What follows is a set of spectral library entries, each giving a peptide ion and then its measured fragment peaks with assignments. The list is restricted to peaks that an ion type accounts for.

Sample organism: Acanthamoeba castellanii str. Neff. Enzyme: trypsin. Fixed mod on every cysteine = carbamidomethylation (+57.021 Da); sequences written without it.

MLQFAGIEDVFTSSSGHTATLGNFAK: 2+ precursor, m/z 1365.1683
m=373.188 i=1000 [b3]
m=101.071 i=558 [Q immonium]
m=520.258 i=424 [b4]
m=536.284 i=413 [y5]
m=648.315 i=406 [b6]
m=1377.667 i=347 [y14]
m=1116.572 i=344 [y11]
m=591.290 i=318 [b5]
m=821.447 i=309 [y8]
m=922.500 i=257 [y9]
m=1059.545 i=203 [y10]
m=761.394 i=195 [b7]
m=276.135 i=151 [internal-FAG]
m=120.081 i=150 [F immonium]
m=1290.615 i=149 [y25-H2O++]
m=242.151 i=147 [internal-AGI]
m=365.220 i=144 [y3]
m=1097.543 i=143 [b21++]
m=245.132 i=142 [b2]
m=750.417 i=135 [y7]
m=217.138 i=104 [a2]
m=129.103 i=101 [y1-H2O]
m=479.270 i=95 [y4]
m=147.113 i=90 [y1]
Posterior probability: 0.99

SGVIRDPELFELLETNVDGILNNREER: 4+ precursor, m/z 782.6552
m=1658.808 i=1000 [y14]
m=1771.887 i=727 [y15]
m=1529.764 i=604 [y13]
m=1100.581 i=373 [y9]
m=1640.790 i=316 [y14-H2O]
m=1243.633 i=301 [b11]
m=1428.711 i=263 [y12]
m=120.081 i=227 [F immonium]
m=967.523 i=210 [b9]
m=854.433 i=190 [b8]
m=1884.978 i=177 [y16]
m=1007.513 i=75 [y17++]
m=1081.049 i=58 [y18++]
m=557.796 i=52 [b10++]
m=277.118 i=51 [internal-FE]
m=102.055 i=50 [E immonium]
m=484.264 i=44 [b9++]
m=608.310 i=43 [y10++]
m=942.993 i=42 [y16++]
m=657.843 i=40 [y11++]
m=175.119 i=38 [y1]
m=933.989 i=36 [y16-H2O++]
m=304.162 i=31 [y2]
m=243.135 i=28 [internal-EL]
Posterior probability: 0.99